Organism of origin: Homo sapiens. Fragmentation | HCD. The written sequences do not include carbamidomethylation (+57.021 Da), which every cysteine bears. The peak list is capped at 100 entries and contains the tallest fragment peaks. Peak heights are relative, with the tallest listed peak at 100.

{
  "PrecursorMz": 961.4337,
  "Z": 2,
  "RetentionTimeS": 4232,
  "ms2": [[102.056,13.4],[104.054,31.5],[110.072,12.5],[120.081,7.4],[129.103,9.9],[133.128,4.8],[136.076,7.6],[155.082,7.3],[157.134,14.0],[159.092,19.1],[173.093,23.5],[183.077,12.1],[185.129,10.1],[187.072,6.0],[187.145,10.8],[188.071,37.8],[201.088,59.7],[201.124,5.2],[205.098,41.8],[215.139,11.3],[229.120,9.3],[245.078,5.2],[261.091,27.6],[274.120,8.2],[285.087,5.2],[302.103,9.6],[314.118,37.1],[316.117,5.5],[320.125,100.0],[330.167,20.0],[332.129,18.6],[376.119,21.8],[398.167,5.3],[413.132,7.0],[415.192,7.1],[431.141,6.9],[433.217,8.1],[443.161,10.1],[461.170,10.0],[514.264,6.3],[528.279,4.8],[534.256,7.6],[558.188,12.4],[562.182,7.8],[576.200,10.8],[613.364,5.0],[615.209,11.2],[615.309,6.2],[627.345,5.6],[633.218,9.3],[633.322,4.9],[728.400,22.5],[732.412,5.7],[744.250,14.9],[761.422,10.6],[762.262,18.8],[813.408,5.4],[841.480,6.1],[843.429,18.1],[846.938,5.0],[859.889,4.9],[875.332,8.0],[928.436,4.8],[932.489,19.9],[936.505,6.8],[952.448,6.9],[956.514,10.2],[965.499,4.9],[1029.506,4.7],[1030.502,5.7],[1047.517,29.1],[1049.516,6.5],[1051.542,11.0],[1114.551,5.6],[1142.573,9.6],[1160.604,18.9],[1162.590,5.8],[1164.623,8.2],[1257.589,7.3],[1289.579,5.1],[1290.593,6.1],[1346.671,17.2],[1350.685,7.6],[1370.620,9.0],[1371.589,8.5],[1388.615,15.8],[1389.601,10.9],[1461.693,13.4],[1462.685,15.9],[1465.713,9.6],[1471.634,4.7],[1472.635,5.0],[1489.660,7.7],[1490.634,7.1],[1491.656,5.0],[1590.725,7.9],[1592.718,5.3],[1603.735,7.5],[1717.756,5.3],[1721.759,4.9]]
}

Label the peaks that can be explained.
205.098 y1, 320.125 y2, 433.217 y3, 534.256 y4, 633.322 y5, 761.422 y6, 932.489 y8, 1047.517 y9, 1160.604 y10, 1346.671 y12, 1461.693 y13, 1590.725 y14, 1721.759 y15, 201.088 b2, 332.129 b3, 461.170 b4, 576.200 b5, 633.218 b6, 762.262 b7, 875.332 b8, 1388.615 b13, 1489.660 b14, 1717.756 b16, 415.192 y3-H2O, 615.309 y5-H2O, 1029.506 y9-H2O, 1030.502 y9-NH3, 1142.573 y10-H2O, 183.077 b2-H2O, 314.118 b3-H2O, 443.161 b4-H2O, 558.188 b5-H2O, 615.209 b6-H2O, 744.250 b7-H2O, 1371.589 b13-NH3, 1471.634 b14-H2O, 1472.635 b14-NH3, 102.056 a1, 173.093 a2, 187.072 int(GE), 187.145 int(TL-CO), 201.124 int(VT), 215.139 int(TL), 229.120 int(ID), 245.078 int(ED), 261.091 int(ME), 330.167 int(TLD), 376.119 int(MED), 431.141 int(EDGE), 104.054 imm M, 159.092 imm W, 1462.685 y13 isotope

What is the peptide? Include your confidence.
EAMEDGEIDGNKVTLDW (secure, 99%)

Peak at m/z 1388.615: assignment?
The annotation at m/z 1388.615 is b13, which stands for the first 13 residues (EAMEDGEIDGNKV), charge 1+.